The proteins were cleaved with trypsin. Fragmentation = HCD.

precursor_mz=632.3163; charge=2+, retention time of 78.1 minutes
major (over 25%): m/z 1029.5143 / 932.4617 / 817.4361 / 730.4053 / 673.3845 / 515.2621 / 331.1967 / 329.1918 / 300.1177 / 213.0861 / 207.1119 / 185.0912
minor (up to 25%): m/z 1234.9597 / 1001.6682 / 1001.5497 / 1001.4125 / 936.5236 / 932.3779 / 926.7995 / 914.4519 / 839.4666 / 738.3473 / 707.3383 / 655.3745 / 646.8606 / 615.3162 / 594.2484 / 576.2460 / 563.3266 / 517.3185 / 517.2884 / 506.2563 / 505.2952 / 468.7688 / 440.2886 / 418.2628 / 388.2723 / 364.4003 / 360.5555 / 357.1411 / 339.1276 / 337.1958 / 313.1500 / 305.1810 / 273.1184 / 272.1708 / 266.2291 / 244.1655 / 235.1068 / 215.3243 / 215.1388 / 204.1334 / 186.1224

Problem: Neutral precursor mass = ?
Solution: 1262.618 Da, from (m/z − 1.00728) × 2.

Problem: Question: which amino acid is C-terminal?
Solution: Residue: lysine (K).

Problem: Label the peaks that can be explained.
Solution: 204.1334 [y2]; 305.1810 [y3]; 418.2628 [y4]; 505.2952 [y5]; 673.3845 [y7]; 337.1958 [y7(2+)]; 730.4053 [y8]; 817.4361 [y9]; 932.4617 [y10]; 1029.5143 [y11]; 515.2621 [y11(2+)]; 235.1068 [b2]; 186.1224 [y2-H2O]; 655.3745 [y7-H2O]; 914.4519 [y10-H2O]; 506.2563 [y11-H2O(2+)]; 207.1119 [a2]; 185.0912 [internal SP]; 213.0861 [internal PD]; 215.1388 [internal LT]; 300.1177 [internal SPD]; 313.1500 [internal SGPA]; 357.1411 [internal PDSG]

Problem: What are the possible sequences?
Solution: FSPDSGPASLTGK [very high]

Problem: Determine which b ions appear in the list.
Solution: b2.

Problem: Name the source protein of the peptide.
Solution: Dicarboxylate transport domain-containing protein (CT1721, Q8KBR3), residues 264 to 276.